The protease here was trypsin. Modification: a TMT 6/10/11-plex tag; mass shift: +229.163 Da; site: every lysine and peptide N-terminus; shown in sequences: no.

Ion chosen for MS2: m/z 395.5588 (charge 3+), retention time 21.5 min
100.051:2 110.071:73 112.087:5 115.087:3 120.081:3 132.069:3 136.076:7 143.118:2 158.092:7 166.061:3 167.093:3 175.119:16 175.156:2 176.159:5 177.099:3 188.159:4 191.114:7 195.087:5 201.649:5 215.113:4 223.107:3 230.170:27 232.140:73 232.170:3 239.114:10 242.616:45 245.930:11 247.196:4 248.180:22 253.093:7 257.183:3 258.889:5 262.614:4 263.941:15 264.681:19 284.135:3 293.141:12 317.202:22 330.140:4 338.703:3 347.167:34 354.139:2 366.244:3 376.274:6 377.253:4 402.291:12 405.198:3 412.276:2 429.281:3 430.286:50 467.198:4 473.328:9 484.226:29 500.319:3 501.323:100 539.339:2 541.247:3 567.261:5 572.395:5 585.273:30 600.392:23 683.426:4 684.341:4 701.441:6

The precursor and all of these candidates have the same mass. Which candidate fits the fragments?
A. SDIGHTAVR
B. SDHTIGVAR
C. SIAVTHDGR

C, SIAVTHDGR. Matches (b and y ions) = 2 for A, 2 for B and 13 for C.

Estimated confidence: very strong
Fragment ions:
m/z 110.071: immonium H
m/z 112.087: immonium R-NH3
m/z 158.092: y1-NH3
m/z 175.119: y1
m/z 215.113: y2-NH3
m/z 230.170: tag ion
m/z 232.140: y2
m/z 239.114: internal TH
m/z 242.616: y4++
m/z 253.093: internal HD
m/z 284.135: y5-H2O++
m/z 293.141: y5++
m/z 317.202: b1
m/z 330.140: y3-NH3
m/z 347.167: y3
m/z 354.139: internal THD
m/z 402.291: a2
m/z 412.276: b2-H2O
m/z 430.286: b2
m/z 467.198: y4-NH3
m/z 473.328: a3
m/z 484.226: y4
m/z 501.323: b3
m/z 567.261: y5-H2O
m/z 572.395: a4
m/z 585.273: y5
m/z 600.392: b4
m/z 683.426: b5-H2O
m/z 684.341: y6
m/z 701.441: b5